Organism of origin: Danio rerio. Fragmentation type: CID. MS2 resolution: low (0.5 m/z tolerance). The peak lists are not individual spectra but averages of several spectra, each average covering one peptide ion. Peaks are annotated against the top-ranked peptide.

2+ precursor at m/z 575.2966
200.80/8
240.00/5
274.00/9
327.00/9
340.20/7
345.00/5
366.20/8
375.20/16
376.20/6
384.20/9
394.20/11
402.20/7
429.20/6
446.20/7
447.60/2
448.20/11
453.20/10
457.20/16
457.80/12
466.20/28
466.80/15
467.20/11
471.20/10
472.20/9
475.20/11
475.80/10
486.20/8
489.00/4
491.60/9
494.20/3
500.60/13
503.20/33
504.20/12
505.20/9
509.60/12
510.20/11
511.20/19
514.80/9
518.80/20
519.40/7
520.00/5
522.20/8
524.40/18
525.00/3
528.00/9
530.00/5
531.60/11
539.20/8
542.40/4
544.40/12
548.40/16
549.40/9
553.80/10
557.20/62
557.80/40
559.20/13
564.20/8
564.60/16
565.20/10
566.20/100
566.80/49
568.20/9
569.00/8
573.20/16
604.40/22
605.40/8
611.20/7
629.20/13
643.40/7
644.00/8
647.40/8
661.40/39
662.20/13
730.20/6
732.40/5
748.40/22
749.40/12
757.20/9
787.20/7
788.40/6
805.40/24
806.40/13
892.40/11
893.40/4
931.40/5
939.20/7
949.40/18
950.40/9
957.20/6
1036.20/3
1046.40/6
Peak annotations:
240.00 b3-H2O
274.00 y2
345.00 b4
375.20 y3
376.20 y3 isotope
384.20 b5-H2O
402.20 b5
429.20 y4-NH3
446.20 y4
471.20 b6-H2O
475.20 y11(2+)
503.20 y5
504.20 y5 isotope
518.80 y12(2+)
566.20 prec-H2O(2+)
604.40 y6
605.40 y6 isotope
629.20 b8-H2O
643.40 y7-H2O
647.40 b8
661.40 y7
748.40 y8
749.40 y8 isotope
805.40 y9
806.40 y9 isotope
892.40 y10
893.40 y10 isotope
931.40 y11-H2O
949.40 y11
950.40 y11 isotope
Best candidate: LSGSGSGTGATVR [confident]
Calculated mass: 1148.5786 Da; Matched intensity: 40%